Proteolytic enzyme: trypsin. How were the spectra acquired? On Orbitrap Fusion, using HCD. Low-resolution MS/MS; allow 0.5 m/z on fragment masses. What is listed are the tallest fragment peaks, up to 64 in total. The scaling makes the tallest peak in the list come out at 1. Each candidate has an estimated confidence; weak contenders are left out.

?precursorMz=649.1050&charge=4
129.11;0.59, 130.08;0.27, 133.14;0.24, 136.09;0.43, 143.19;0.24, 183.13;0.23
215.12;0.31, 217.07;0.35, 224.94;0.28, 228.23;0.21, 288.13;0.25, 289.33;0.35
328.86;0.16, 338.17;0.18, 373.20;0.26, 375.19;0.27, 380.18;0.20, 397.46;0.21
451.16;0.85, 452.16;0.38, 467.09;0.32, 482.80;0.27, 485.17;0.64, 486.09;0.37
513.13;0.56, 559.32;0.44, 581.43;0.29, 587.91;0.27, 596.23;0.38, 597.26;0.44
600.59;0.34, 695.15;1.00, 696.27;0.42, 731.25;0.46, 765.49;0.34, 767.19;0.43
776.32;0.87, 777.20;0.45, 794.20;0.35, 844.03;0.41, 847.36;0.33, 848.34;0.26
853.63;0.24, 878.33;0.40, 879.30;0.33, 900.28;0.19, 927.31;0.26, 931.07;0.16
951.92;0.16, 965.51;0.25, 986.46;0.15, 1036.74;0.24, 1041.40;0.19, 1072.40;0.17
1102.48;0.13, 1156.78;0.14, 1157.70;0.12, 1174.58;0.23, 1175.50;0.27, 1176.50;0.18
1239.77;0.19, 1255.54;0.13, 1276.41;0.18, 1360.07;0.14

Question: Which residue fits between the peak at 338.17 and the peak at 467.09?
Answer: The observed gap, 128.92, agrees with the residue mass of glutamate (E), 129.04.

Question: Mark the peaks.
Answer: [(288.13, "y2 +LR"), (731.25, "y6"), (878.33, "y7 +F"), (1174.58, "y10 +PAQ"), (587.91, "y10++"), (844.03, "y15++"), (900.28, "y16++ +L"), (600.59, "y16+++"), (224.94, "b2 +SH"), (338.17, "b3 +L"), (467.09, "b4 +E"), (695.15, "b6 +EV"), (397.46, "b7++ +V"), (482.80, "b9++ +LG"), (776.32, "b7-H2O"), (596.23, "b5 or b11++"), (794.20, "b7 or b15++"), (696.27, "b6 13C"), (777.20, "b7-H2O 13C")]

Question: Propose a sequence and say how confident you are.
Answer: SHLEEVVLGLLKTPAQFDAQELR
Confidence: 0.99
Could also be: none found

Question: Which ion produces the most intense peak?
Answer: What appears at m/z 695.15 is b6, namely the first 6 residues (SHLEEV), charge 1+.

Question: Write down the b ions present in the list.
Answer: b2, b3, b4, b6, b7 and b9.

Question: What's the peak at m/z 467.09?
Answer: Ion b4 is the peak at m/z 467.09: the first 4 residues (SHLE), charge 1+.